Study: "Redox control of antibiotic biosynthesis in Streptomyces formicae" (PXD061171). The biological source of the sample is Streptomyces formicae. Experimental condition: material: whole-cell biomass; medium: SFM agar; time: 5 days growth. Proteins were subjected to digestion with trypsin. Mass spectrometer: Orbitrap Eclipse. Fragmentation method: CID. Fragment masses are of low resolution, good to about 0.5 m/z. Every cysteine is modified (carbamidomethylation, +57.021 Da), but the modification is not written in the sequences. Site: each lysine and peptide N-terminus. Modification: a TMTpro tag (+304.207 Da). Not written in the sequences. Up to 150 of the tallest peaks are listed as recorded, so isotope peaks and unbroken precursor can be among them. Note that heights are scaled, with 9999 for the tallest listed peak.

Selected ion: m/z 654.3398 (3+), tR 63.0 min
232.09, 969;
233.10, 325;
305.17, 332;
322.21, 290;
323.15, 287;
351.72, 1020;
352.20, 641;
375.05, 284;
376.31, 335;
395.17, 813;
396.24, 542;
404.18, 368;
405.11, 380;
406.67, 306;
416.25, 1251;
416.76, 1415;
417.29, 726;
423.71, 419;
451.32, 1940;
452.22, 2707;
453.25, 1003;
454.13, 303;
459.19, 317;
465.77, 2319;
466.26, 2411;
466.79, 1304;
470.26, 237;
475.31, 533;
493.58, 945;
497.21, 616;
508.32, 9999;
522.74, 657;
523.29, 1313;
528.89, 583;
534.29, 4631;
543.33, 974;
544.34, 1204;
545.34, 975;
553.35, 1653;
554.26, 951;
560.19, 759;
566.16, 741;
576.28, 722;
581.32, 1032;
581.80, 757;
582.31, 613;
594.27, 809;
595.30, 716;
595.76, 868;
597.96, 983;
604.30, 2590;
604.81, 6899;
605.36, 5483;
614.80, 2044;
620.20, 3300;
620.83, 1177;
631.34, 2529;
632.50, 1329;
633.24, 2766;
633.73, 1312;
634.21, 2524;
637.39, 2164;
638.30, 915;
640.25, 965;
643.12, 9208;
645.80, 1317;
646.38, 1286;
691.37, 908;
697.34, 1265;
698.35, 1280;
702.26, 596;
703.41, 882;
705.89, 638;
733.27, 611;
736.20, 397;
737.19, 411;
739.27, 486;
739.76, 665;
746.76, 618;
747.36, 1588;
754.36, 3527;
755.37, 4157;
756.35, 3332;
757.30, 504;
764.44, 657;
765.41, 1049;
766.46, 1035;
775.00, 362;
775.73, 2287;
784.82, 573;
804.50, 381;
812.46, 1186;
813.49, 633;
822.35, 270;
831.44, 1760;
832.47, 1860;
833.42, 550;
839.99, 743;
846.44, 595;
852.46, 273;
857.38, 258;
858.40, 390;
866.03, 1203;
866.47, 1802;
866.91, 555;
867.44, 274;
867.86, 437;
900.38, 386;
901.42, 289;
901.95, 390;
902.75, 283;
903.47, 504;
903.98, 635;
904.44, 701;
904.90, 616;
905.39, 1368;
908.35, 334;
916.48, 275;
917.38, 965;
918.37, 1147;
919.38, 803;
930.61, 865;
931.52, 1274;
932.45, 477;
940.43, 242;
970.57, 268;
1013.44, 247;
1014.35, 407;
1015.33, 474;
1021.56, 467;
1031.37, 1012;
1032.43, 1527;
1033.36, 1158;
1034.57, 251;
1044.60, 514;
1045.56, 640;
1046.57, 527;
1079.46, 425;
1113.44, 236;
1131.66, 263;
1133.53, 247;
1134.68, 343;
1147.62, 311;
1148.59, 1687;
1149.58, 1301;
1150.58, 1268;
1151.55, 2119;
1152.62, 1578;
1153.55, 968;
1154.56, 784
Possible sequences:
* GIGVAEVNYGGSTGYGR [90%]
Chemical formula: C79[13C]7H134N22[15N]2O28
Monoisotopic mass: 1959.9975 Da
Error: +0.0 ppm
Bond coverage: 12 of 16
Precursor neutral mass: 1959.998 Da
Order taken from the database: G1-I2, G3-V4, A5-E6, G16-R17
Assigned peaks: 232.09: y2; 395.17: y3; 452.22: y4; 553.35: y5; 640.25: y6; 697.34: y7; 754.36: y8; 917.38: y9; 1031.37: y10; 475.31: b2; 631.34: b4; 831.44: b6; 930.61: b7; 1044.60: b8; 604.81: b9(2+); 755.37: b13(2+); 453.25: y4+i; 632.50: b4+i